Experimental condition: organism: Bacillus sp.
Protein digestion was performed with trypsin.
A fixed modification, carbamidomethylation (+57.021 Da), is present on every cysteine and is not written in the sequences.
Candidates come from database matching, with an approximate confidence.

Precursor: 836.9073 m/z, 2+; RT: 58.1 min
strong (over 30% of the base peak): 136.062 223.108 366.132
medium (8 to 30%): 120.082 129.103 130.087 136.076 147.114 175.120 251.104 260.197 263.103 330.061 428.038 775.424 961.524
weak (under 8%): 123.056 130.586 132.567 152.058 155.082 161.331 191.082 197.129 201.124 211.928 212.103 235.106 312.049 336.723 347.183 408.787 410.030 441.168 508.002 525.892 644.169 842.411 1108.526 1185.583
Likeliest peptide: SYDFAQSVATDEVLK
ID confidence: probable, 90%
Modified residues: none
Chemical formula: C74H113N17O27
Precursor mass error: +0.5 ppm
Share of listed intensity explained: 47%
Backbone bonds with an ion: 6 of 14
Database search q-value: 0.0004
Assigned peaks: y1 (147.11); y2 (260.20); y7 (775.42); y9 (961.52); b2 (251.10); b3 (366.13); y1-H2O (129.10); y1-NH3 (130.09); a2 (223.11); internal DF (263.10); imm. F (120.08); imm. Y (136.08)